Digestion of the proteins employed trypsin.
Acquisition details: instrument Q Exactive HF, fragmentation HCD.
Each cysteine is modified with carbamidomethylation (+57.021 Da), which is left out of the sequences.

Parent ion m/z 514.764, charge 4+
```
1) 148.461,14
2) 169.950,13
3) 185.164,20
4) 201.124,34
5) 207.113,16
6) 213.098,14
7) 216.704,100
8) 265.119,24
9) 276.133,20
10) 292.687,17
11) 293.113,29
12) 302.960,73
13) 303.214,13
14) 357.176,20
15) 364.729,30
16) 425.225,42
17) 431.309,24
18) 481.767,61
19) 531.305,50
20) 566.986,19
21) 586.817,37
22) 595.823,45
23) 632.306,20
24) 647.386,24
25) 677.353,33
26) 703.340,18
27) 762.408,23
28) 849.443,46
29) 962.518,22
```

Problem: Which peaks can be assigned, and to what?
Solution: 303.214: y2, 431.309: y3, 647.386: y5, 762.408: y6, 849.443: y7, 425.225: y7(2+), 962.518: y8, 481.767: y8(2+), 531.305: y9(2+), 595.823: y10(2+), 677.353: y11(2+), 276.133: b2, 632.306: b6, 703.340: b7, 586.817: y10-H2O(2+), 201.124: LS internal, 265.119: YE-CO internal, 293.113: YE internal, 357.176: QDL internal

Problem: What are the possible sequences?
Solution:
#1 FQDLGAAYEVLSDSEKRK | 99%

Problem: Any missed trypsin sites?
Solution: Yes, 2: after K16 and R17.

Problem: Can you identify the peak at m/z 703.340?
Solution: You are looking at b7 at m/z 703.340, which corresponds to the first 7 residues (FQDLGAA), charge 1+.

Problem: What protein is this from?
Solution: DnaJ homolog subfamily B member 11 (DNAJB11, Q9UBS4), residues 67 to 84.